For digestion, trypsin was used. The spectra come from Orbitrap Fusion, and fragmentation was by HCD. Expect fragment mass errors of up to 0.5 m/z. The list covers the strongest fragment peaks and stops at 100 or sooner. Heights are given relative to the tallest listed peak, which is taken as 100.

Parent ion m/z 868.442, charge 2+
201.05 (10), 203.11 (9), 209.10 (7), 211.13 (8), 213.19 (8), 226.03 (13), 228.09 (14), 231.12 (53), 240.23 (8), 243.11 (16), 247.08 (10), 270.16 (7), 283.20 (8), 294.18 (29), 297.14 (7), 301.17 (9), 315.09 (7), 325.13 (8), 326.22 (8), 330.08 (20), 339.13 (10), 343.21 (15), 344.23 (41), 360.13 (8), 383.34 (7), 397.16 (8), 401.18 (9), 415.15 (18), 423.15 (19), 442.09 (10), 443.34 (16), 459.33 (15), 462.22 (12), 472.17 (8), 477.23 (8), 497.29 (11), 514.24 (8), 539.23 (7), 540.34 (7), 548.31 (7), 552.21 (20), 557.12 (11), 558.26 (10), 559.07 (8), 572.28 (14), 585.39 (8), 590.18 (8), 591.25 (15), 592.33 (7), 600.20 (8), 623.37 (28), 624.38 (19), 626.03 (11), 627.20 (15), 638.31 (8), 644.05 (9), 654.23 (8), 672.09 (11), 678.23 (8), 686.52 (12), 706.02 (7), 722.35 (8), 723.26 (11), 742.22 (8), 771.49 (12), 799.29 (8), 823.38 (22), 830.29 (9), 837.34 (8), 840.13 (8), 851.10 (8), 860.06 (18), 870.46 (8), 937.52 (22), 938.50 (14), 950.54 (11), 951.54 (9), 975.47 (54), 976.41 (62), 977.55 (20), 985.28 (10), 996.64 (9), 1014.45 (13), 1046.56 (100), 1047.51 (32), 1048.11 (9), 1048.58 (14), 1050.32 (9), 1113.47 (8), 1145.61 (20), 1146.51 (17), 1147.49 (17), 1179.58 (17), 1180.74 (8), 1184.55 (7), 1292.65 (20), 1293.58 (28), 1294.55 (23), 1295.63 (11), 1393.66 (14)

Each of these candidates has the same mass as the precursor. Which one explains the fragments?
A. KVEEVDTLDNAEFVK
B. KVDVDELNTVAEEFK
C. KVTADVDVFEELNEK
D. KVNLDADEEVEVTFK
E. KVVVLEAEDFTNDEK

B fits best.

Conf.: firm
Annotation:
b2-17: 211.13
b2: 228.09
y2: 294.18
a3: 315.09
b3-18: 325.13
b3-17: 326.22
b3: 343.21
y3: 423.15
b5-18: 539.23
y4: 552.21
y10^2: 590.18
y5: 623.37
y6: 722.35
y7: 823.38
y8: 937.52
y8 13C: 938.50
b9: 1014.45
b10: 1113.47
y10: 1179.58
y10 13C: 1180.74
b11: 1184.55
y11: 1294.55
y12: 1393.66